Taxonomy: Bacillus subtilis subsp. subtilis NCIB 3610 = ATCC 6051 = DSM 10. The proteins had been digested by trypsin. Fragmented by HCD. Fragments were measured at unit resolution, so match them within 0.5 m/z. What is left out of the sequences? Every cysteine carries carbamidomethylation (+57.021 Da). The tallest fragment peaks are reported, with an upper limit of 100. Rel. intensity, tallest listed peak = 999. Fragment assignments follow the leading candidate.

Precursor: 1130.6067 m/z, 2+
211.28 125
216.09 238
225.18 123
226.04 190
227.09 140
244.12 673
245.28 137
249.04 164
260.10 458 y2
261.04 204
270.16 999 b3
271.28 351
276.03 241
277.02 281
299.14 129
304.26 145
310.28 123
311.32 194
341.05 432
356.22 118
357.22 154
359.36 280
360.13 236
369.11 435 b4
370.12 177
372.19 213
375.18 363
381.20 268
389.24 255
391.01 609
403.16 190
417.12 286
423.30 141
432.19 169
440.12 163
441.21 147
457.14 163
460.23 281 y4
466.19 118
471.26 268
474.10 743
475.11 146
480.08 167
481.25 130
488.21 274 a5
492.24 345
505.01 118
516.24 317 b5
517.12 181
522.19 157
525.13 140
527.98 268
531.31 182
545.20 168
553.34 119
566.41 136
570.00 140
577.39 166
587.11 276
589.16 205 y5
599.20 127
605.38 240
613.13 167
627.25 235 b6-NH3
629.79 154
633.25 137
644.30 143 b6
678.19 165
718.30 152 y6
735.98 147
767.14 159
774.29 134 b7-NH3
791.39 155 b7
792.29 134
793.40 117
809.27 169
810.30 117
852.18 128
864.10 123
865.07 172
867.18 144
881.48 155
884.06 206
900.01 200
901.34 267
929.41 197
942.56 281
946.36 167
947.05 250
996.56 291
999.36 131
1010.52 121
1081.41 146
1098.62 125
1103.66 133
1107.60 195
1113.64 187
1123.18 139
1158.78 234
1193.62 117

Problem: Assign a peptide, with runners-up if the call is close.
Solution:
  VGIVFQFPEHQLFEETVLK: confident

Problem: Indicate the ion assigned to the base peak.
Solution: m/z 270.16 = b3; the first 3 residues (VGI), charge 1+.

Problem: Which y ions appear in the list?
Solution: y2, y4, y5 and y6.